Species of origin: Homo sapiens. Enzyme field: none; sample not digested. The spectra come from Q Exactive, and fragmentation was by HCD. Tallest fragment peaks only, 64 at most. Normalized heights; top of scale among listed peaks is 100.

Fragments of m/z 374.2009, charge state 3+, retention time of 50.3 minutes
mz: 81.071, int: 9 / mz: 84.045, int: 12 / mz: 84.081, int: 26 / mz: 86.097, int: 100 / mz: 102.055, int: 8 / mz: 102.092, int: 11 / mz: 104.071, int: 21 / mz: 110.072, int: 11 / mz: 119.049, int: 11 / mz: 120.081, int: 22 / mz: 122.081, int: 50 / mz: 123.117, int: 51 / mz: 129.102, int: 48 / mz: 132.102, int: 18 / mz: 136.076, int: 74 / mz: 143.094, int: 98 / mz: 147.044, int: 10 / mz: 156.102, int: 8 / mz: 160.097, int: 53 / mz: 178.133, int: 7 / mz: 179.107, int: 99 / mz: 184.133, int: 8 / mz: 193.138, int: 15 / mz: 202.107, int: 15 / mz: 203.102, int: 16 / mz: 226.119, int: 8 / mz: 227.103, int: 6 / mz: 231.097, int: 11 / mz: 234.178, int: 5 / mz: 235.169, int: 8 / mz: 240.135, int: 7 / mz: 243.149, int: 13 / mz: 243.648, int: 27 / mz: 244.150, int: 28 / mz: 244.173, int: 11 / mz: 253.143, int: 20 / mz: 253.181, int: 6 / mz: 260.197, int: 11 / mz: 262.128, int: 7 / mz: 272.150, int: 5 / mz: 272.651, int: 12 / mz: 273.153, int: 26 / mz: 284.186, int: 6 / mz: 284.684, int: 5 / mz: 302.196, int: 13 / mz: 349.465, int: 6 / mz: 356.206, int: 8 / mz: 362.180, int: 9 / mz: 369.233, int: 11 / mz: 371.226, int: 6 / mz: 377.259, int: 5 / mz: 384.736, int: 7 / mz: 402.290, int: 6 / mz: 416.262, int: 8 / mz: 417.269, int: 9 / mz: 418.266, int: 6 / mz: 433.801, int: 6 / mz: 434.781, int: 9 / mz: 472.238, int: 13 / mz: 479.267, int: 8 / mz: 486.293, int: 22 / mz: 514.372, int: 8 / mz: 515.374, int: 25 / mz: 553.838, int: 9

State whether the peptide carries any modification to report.
None.

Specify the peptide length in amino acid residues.
It contains 9 residues.

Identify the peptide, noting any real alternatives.
YDKIDPEKL
Match confidence: 99%

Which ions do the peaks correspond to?
imm. E-18 at 84.045, imm. K-17 at 84.081, imm. L/I at 86.097, imm. E at 102.055, y1 at 132.102, imm. Y at 136.076, y4(2+) at 243.648, y2 at 260.197, y3-18 at 371.226, int DKID at 472.238, y8(2+) at 479.267, y4 at 486.293

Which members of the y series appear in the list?
y1, y2, y4 and y8.